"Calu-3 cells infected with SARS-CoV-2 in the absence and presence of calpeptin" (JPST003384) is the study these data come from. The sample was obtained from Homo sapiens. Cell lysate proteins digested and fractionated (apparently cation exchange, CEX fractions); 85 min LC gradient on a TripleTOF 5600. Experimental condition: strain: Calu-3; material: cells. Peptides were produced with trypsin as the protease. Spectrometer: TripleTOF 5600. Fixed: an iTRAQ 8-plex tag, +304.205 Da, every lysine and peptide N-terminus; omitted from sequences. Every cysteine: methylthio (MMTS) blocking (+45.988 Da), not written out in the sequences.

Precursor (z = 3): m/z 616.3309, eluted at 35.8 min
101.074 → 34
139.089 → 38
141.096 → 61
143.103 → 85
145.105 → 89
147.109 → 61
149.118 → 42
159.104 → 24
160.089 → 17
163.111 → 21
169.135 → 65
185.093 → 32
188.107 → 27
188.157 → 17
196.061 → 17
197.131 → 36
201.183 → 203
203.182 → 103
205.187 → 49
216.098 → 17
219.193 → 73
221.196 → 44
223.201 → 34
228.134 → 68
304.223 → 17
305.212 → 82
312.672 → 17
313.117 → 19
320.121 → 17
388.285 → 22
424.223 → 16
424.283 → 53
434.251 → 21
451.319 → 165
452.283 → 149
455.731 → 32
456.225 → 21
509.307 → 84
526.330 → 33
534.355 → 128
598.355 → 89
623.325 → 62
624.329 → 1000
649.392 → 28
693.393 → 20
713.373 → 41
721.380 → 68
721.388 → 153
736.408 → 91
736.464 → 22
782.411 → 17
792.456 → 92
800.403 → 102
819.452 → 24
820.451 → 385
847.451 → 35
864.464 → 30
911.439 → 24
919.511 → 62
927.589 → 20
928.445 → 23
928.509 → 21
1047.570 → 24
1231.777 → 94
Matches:
1) FGDPVVQSDM(ox)K (secure)
Mods: oxidation on M10 | Monoisotopic mass: 1845.9756 Da | Mass error: -2.6 ppm | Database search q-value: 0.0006 | Source protein: Heat shock 70 kDa protein 1A (HSPA1A, P0DMV8) | Position in protein: 78-88 | Taxon: Homo sapiens
Fragment annotation:
| m/z | ion |
|---|---|
| 216.098 | int. QS |
| 228.134 | int. VQ |
| 305.212 | tag ion |
| 424.283 | a1 |
| 451.319 | y1 |
| 452.283 | b1 |
| 455.731 | y5-H2O²⁺ |
| 456.225 | y5-NH3²⁺ |
| 509.307 | b2 |
| 534.355 | y2-CH4SO |
| 598.355 | y2 |
| 624.329 | b3 |
| 713.373 | y3 |
| 721.380 | b4 |
| 782.411 | y4-H2O |
| 792.456 | a5 |
| 800.403 | y4 |
| 820.451 | b5 |
| 911.439 | y5-NH3 |
| 919.511 | b6 |
| 1047.570 | b7 |